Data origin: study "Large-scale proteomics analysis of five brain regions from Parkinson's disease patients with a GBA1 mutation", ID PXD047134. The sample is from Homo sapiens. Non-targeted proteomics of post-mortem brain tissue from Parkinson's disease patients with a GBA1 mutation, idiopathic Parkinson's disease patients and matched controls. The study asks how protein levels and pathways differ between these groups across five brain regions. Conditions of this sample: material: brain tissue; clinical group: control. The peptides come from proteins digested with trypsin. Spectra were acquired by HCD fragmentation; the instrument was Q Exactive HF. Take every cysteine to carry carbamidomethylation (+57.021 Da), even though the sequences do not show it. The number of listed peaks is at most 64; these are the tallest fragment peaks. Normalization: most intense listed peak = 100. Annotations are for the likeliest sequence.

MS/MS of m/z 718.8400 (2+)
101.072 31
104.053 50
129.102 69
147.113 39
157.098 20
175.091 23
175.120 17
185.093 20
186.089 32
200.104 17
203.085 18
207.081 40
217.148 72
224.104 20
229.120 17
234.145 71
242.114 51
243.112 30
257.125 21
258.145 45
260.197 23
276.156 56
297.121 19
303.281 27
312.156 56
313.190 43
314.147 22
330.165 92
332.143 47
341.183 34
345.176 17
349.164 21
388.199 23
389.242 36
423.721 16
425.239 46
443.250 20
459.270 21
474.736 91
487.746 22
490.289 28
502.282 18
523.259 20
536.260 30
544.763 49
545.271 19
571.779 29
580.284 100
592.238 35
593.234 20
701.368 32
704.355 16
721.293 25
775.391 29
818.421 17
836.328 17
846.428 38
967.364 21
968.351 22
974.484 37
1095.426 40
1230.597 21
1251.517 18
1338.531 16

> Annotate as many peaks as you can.
207.081  y2 +MG
349.164  b3 +NPH
704.355  b6 +VQQ
775.391  b7 +A
388.199  b7++
846.428  b8 +A
423.721  b8++
974.484  b9 +Q
487.746  b9++
544.763  b10++ +N
580.284  b11++ +A
1230.597  b12 +A
332.143  b3-NH3
536.260  b10-NH3++
571.779  b11-NH3++
257.125  int(NAA)
314.147  int(AQN)
101.072  immonium Q
104.053  immonium M

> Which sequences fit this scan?
NPHVQQAAQNAAMG
How sure: near certain, 99%

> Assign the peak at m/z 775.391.
The ion b7 gives the peak at m/z 775.391; it corresponds to the first 7 residues (NPHVQQA), charge 1+.

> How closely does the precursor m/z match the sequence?
The theoretical m/z is 718.8386, which gives an error of +1.9 ppm.

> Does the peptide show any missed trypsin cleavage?
The peptide contains none.